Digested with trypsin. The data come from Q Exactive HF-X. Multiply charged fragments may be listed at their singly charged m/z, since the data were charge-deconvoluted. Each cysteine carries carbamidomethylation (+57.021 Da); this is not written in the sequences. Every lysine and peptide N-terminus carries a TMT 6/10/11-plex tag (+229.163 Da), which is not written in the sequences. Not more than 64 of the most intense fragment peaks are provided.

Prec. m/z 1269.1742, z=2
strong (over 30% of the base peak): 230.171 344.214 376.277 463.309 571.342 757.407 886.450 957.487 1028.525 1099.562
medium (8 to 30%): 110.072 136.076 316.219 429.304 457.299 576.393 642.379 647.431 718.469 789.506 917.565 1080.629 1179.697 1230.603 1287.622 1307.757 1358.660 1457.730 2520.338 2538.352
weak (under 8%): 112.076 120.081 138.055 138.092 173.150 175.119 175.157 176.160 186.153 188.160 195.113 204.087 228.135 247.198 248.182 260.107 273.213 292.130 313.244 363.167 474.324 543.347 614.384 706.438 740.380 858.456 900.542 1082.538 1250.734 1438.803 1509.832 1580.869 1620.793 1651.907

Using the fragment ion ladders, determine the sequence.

Charge 2+ and m/z 1269.1742 put the neutral mass of the precursor at 2536.334 Da.

For the y series, read from the C-terminus and start from water plus a proton (19.018):
y1 376.277: +357.259 = K(+229.16)
y2 463.309: +87.032 = S
y3 576.393: +113.084 = L/I
y4 647.431: +71.038 = A
y5 718.469: +71.038 = A
y6 789.506: +71.037 = A
y7 917.565: +128.059 = Q
y8 1080.629: +163.064 = Y
y9 1179.697: +99.068 = V
y10 1250.734: +71.037 = A
y11 1307.757: +57.023 = G
y12 1438.803: +131.046 = M
y13 1509.832: +71.029 = A
y14 1580.869: +71.037 = A
y15 1651.907: +71.038 = A
Between the last y ion and the whole peptide (MH+): 885.43 = a gap (residues unknown)

b fragments, read from the N-terminus, starting with one proton (1.007):
b1 344.214: +343.207 = N with the terminal +229.16
b2 457.299: +113.085 = L/I
b3 571.342: +114.043 = N
b4 642.379: +71.037 = A
b5 757.407: +115.028 = D
b6 886.450: +129.043 = E
b7 957.487: +71.037 = A
b8 1028.525: +71.038 = A
b9 1099.562: +71.037 = A
b10 1230.603: +131.041 = M
b11 1287.622: +57.019 = G
b12 1358.660: +71.038 = A
b13 1457.730: +99.070 = V
b14 1620.793: +163.063 = Y

NINADEAAAMGAVYQAAALSK, calculated mass 2536.336 Da, is the peptide that was matched. Caveat: nothing in these steps tells L from I.

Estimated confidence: 99%
Peak labels: {"y1": 376.277, "y2": 463.309, "y3": 576.393, "y4": 647.431, "y5": 718.469, "y6": 789.506, "y7": 917.565, "y8": 1080.629, "y9": 1179.697, "y10": 1250.734, "y11": 1307.757, "y12": 1438.803, "y13": 1509.832, "y14": 1580.869, "y15": 1651.907, "b1": 344.214, "b2": 457.299, "b3": 571.342, "b4": 642.379, "b5": 757.407, "b6": 886.450, "b7": 957.487, "b8": 1028.525, "b9": 1099.562, "b10": 1230.603, "b11": 1287.622, "b12": 1358.660, "b13": 1457.730, "b14": 1620.793, "y7-NH3": 900.542, "b5-NH3": 740.380, "b9-NH3": 1082.538, "a1": 316.219, "a2": 429.304, "a3": 543.347, "a4": 614.384, "a6": 858.456, "int. IN": 228.135, "int. AMG": 260.107, "int. YQ": 292.130, "int. YQA": 363.167, "immonium Y": 136.076, "whole tag": 230.171}